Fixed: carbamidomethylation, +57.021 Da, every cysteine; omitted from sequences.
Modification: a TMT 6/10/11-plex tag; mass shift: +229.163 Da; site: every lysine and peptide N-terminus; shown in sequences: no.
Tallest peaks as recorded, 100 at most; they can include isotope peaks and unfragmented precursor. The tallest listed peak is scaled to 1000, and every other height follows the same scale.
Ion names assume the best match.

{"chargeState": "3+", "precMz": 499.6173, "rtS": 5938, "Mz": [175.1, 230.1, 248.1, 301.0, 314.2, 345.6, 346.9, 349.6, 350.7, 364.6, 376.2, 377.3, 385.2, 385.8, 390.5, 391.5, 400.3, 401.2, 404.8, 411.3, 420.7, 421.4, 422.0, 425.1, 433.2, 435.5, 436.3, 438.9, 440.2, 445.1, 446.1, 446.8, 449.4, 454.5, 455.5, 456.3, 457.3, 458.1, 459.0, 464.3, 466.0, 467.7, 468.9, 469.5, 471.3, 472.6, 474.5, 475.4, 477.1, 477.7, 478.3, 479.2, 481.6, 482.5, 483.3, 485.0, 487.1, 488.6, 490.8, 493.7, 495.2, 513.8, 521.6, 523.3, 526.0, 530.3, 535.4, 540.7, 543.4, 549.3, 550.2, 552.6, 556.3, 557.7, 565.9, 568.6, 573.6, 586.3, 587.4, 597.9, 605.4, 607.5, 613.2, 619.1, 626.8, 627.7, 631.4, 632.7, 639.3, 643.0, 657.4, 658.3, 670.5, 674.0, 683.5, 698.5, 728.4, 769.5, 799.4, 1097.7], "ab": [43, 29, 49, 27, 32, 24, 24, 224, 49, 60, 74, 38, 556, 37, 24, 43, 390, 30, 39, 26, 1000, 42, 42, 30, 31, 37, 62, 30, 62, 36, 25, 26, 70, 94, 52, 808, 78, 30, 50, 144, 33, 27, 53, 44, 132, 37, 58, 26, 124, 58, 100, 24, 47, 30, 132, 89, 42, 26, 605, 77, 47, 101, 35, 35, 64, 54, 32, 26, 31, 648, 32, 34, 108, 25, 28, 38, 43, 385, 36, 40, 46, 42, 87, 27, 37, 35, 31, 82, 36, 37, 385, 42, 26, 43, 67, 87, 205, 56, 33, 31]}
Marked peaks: y1 (175.1) | y4 (471.3) | y5 (586.3) | y6 (657.4) | y7 (728.4) | y8 (799.4) | b4 (556.3) | b6 (698.5) | b7 (769.5) | b7++ (385.2) | b8++ (420.7) | b9++ (456.3) | b10++ (513.8) | b11 (1097.7) | b11++ (549.3) | y3 or y8++ (400.3) | y5 isotope (587.4) | y6 isotope (658.3)
Best hit: AAALAAAAADAPQR 99%
Formula: C61[13C]4H110N19[15N]O20
Matched intensity: 53%
Backbone bonds with an ion: 8 of 13
Protein's organism: Mus musculus
Measured neutral mass: 1495.830 Da

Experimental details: Material from Mus musculus was analysed. Experimental condition: strain: NIH3T3; material: cell lysate; extract: biotinylated 20(S)-hydroxycholesterol probe pulldown; method: TMT6plex labelling, real-time search. enzyme=trypsin. The fragments were produced by CID. The fragment scans are low resolution (about ±0.5 m/z).